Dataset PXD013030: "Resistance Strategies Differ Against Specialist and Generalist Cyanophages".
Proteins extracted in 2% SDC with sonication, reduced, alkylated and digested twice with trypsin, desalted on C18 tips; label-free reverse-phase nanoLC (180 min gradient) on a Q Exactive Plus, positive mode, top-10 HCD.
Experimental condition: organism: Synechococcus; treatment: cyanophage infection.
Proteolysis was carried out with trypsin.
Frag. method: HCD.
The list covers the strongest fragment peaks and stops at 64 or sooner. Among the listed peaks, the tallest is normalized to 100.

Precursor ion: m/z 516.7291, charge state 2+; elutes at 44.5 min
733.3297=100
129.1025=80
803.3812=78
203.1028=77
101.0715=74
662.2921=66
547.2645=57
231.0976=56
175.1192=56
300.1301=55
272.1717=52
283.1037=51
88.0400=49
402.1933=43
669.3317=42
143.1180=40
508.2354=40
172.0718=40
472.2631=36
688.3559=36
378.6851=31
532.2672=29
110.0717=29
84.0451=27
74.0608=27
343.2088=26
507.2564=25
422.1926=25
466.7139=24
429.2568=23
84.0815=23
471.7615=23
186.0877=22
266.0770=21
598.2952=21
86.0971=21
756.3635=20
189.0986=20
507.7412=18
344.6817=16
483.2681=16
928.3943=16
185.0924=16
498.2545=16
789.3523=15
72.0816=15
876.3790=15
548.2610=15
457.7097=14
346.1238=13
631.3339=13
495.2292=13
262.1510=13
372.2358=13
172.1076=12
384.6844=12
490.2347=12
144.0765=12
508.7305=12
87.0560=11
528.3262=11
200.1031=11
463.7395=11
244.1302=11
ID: NGQADGM[Oxidation]APR 0.99
PTMs: oxidation on M7; Observed mass: 1031.444 Da; Residues the ladder does not order: N1-G2, G6-M7
Peaks accounted for:
* 733.33 = y7
* 101.07 = immonium Q
* 662.29 = y6
* 547.26 = y5
* 175.12 = y1
* 300.13 = b3
* 272.17 = y2
* 283.10 = b3-NH3
* 88.04 = immonium D
* 669.33 = y7-CH4SO
* 172.07 = b2
* 84.05 = immonium Q-NH3
* 343.21 = y3
* 422.19 = y8-H2O^2
* 598.30 = y6-CH4SO
* 483.27 = y5-CH4SO
* 144.08 = a2
* 87.06 = a1